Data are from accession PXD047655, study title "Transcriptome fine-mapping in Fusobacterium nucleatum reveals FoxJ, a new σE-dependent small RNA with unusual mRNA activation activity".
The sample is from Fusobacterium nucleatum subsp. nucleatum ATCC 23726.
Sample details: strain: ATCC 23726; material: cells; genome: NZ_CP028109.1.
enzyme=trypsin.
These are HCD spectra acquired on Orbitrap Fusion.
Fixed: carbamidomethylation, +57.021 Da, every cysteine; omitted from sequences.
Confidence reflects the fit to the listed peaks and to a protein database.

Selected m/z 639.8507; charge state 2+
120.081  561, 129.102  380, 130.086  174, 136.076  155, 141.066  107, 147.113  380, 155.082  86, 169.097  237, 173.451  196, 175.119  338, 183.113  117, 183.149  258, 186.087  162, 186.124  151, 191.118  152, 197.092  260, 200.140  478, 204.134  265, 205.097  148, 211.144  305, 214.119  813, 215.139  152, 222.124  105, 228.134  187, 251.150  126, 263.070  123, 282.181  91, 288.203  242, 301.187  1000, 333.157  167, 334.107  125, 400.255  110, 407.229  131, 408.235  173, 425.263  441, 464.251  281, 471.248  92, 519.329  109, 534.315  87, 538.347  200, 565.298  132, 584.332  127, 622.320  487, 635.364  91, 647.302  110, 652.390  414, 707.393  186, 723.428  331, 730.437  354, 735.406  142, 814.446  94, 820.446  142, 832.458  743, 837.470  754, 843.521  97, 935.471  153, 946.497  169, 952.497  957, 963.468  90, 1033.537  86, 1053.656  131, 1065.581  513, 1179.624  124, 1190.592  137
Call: VNLDNANIHLR
Probability correct: 99%
Mods: none
Molecular formula: C54H91N19O17
Bonds covered: 10 of 10
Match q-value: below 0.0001
Source protein: Outer membrane autotransporter barrel domain protein (HMPREF0397_2102, D5RFW7)
Position in protein: 272-282
Organism: Fusobacterium nucleatum
Precursor neutral mass: 1277.687 Da
Residues whose order the peaks leave open: none
Assigned peaks: 175.119 [y1+] | 186.124 [a2+] | 197.092 [b2-NH3+] | 214.119 [b2+] | 288.203 [y2+] | 408.235 [y3-NH3+] | 425.263 [y3+] | 538.347 [y4+] | 635.364 [y5-NH3+] | 652.390 [y5+] | 723.428 [y6+] | 820.446 [y7-NH3+] | 837.470 [y7+] | 935.471 [y8-NH3+] | 952.497 [y8+] | 1065.581 [y9+] | 1179.624 [y10+]